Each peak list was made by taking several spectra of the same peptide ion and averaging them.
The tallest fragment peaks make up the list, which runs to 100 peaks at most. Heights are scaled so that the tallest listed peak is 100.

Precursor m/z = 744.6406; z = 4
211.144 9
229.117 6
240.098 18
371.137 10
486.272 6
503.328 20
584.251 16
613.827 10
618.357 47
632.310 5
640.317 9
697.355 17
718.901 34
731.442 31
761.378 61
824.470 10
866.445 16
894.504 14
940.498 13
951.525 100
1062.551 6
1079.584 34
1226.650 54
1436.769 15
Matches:
1. QQMNVDTRPINLEPIFQGYIDSLKR (confidence 90%)
Mods: none
Calculated mass: 2974.5335 Da
Stretches of unproven order: Q1-E13, P14-I15, S22-R25
Fragment matches: 211.144 -> internal PI | 229.117 -> internal ID | 240.098 -> b2-NH3 | 371.137 -> b3-NH3 | 486.272 -> internal PIFQ | 503.328 -> y4 | 584.251 -> b5-NH3 | 613.827 -> y10^2 | 618.357 -> y5 | 640.317 -> b11-H2O^2 | 697.355 -> b12-NH3^2 | 718.901 -> y12^2 | 731.442 -> y6 | 761.378 -> b13-H2O^2 | 866.445 -> b15-H2O^2 | 894.504 -> y7 | 951.525 -> y8 | 1062.551 -> y9-NH3 | 1079.584 -> y9 | 1226.650 -> y10

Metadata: Organism of origin: Homo sapiens. Precursors were fragmented using HCD.